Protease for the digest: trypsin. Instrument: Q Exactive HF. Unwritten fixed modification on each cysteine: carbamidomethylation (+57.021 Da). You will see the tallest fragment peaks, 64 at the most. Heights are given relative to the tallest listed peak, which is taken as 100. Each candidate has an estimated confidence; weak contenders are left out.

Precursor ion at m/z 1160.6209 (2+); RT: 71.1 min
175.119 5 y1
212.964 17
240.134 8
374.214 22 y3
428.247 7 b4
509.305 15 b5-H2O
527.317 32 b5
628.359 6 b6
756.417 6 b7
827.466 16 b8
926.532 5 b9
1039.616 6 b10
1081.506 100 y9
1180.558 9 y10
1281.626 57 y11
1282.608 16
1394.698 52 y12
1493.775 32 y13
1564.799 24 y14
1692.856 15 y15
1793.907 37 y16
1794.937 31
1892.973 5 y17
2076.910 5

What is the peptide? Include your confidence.
LGEKVTQAVITVPAYFNDAQR (secure)

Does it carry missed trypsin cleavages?
1 (after K4).